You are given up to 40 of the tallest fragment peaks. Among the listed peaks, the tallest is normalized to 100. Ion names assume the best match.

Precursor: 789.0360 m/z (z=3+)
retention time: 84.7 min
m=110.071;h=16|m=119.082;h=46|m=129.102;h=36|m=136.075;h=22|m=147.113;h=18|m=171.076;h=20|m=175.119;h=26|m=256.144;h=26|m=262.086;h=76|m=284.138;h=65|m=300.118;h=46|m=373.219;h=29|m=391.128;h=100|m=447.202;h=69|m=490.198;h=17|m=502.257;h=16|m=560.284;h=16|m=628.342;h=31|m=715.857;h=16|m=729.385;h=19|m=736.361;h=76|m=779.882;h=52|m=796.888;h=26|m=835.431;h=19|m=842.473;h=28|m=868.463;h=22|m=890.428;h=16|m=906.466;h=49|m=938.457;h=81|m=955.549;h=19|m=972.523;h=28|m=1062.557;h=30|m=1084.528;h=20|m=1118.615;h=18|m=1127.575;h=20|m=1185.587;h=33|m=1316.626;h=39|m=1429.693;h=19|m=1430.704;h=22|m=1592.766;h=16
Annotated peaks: 175.119 -> y1 +R | 373.219 -> y3 +PT | 502.257 -> y4 +E | 868.463 -> y7 +HTK | 1084.528 -> y9 +SE | 1185.587 -> y10 +T | 1316.626 -> y11 +M | 1429.693 -> y12 +I | 1592.766 -> y13 +Y | 796.888 -> y13^2 | 938.457 -> y15^2 +PW | 262.086 -> b2 +SC(pam) | 391.128 -> b3 +E | 490.198 -> b4 +V | 256.144 -> int PW-28 | 284.138 -> int PW | 447.202 -> int PWY | 560.284 -> int PWYI | 110.071 -> imm. H | 136.075 -> imm. Y | 1430.704 -> y12 isotope
Best match: SC(pam)EVPWYIMTSEHTKEPTR [likely]
Precursor neutral mass: 2364.086 Da

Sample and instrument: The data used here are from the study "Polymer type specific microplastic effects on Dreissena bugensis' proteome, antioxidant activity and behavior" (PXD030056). This one is from Dreissena rostriformis bugensis. The sample: material: digestive gland. Cleavage enzyme: trypsin. Data acquired on Q Exactive HF-X.